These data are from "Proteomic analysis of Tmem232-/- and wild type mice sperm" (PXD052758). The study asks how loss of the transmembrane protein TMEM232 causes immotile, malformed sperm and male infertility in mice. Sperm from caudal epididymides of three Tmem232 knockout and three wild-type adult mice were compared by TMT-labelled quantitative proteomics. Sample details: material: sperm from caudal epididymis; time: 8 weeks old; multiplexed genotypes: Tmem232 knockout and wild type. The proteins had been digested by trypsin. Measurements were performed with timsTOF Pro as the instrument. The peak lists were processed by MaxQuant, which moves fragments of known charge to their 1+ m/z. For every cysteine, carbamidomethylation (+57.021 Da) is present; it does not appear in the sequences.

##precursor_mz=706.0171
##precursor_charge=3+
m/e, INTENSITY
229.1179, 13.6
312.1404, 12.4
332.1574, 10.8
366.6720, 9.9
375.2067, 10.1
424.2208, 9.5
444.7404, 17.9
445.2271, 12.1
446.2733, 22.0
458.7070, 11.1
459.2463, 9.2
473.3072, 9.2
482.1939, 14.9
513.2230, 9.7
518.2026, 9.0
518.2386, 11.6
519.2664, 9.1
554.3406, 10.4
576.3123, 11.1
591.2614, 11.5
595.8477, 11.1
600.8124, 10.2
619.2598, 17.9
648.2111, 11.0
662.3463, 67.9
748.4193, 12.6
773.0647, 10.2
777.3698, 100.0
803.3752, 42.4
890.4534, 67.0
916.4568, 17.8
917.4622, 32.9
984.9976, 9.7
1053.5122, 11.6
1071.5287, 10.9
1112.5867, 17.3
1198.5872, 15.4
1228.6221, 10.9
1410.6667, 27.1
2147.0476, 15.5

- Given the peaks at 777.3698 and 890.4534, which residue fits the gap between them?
  The interval measures 113.0836 and matches leucine or isoleucine (L/I), residue mass 113.0841.

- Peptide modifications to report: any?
  None to report.

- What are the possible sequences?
  - DTQHHLAIFYLDSEASIR (99%)

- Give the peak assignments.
  internal LD = 229.1179, b6 2+ = 366.6720, internal IFY = 424.2208, y4 = 446.2733, internal HHLA = 459.2463, b4 = 482.1939, a5 = 591.2614, b5 = 619.2598, y6 = 662.3463, y7 = 777.3698, b7 = 803.3752, y8 = 890.4534, b8 = 916.4568, y9 = 1053.5122